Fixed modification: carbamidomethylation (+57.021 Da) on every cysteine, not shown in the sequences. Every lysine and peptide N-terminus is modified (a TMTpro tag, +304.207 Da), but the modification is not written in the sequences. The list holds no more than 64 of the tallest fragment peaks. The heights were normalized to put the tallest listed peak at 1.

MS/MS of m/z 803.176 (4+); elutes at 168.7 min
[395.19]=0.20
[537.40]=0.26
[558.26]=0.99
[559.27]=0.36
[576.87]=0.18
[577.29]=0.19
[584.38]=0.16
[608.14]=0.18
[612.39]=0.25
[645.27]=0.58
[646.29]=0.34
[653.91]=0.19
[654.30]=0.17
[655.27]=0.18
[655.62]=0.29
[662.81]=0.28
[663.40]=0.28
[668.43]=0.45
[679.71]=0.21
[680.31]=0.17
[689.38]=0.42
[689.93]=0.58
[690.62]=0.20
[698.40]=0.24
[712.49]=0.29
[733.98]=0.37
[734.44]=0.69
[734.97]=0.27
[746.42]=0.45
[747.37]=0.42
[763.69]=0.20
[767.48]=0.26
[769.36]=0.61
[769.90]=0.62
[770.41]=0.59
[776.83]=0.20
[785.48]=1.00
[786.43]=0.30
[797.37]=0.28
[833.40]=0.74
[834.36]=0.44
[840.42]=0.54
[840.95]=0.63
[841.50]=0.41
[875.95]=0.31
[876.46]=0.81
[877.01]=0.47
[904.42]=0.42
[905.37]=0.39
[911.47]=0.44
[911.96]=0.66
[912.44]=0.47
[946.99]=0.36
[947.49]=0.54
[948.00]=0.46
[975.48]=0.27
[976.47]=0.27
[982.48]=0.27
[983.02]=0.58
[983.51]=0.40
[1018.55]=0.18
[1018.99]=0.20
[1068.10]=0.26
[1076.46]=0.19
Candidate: HLLPTSGAAATAAAAAAAAAAVTAASTSYYGR - 99%
Formula: C134[13C]7H226N38[15N]2O45
Share of listed intensity explained: 42%
Bond coverage: 20 of 31
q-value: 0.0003
Organism: Homo sapiens
Precursor neutral mass: 3208.675 Da
Stretches of unproven order: H1-L3, P4-A9, Y30-R32
Peak identities: y3 (395.19), y4 (558.26), y5 (645.27), y6 (746.42), y7 (833.40), y8 (904.42), y9 (975.48), y10 (1076.46), b3 (668.43), b9 2+ (577.29), b10 2+ (612.39), b11 2+ (662.81), b12 2+ (698.40), b13 2+ (733.98), b16 2+ (840.95), b17 2+ (876.46), b18 2+ (911.96), b19 2+ (947.49), b20 2+ (983.02), b21 2+ (1018.55), b22 2+ (1068.10), b2-H2O (537.40), y4 isotope (559.27), y7 isotope (834.36)

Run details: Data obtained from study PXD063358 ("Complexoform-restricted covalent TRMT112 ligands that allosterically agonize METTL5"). Species: Homo sapiens. Sample conditions: strain: Ramos; material: cells; extract: streptavidin enrichment of probe-labelled proteins (protein-directed ABPP); method: TMT multiplex, MS3, Orbitrap; multiplexed conditions: DMSO or competitors FWG-1A, FWG-1B, FWG-2A, FWG-2B (50 µM, 3 h) followed by alkyne probes FWG-3A, FWG-3B, FWG-4A, FWG-4B (10 µM, 1 h); fraction: 03. The proteins were cleaved with trypsin. The peptide ions were fragmented by CID. MS2 resolution: low (0.5 m/z tolerance).